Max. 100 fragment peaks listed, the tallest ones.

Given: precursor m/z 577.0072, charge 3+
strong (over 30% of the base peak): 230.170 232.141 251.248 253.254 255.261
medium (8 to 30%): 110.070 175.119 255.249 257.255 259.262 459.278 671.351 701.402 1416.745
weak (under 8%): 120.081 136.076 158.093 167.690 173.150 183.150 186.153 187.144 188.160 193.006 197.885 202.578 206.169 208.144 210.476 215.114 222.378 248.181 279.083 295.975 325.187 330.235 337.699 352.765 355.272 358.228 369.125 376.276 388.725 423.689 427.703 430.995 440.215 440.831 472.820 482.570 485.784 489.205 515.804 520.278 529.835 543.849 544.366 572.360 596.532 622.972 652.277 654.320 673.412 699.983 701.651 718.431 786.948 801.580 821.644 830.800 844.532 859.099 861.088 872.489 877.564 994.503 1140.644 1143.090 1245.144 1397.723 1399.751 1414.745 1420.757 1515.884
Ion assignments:
* 158.093 = y1-NH3
* 175.119 = y1
* 215.114 = y2-NH3
* 230.170 = cleaved tag
* 232.141 = y2
* 330.235 = a1
* 358.228 = b1
* 459.278 = b2
* 529.835 = b5^2
* 544.366 = a3
* 572.360 = b3
* 654.320 = y6-NH3
* 671.351 = y6
* 673.412 = a4
* 701.402 = b4
Peptide: [TMT6plex]-QTIEK[TMT6plex]PLNDGR, probability 99%
Modified residues: a TMT 6/10/11-plex tag on the N-terminus and a TMT 6/10/11-plex tag on K5
Calculated monoisotopic mass: 1727.9936 Da
Precursor error: +3.6 ppm
Share of listed intensity explained: 28%
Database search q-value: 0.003
Protein: Heparan sulfate proteoglycan 2 (Perlecan) (MGAL_10B082162, A0A8B6H9R0)
Observed mass: 1728.000 Da
Residues whose order the peaks leave open: P6-D9

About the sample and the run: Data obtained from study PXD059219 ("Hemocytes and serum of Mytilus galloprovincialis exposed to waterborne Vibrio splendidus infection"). Derived from Mytilus galloprovincialis. Sample conditions: run type: fraction series; material: hemocytes; tmt mix: 5 control and 5 Vibrio splendidus infected pools; fraction: high pH fraction 5. For digestion, trypsin was used. Data were collected on LTQ Orbitrap Elite.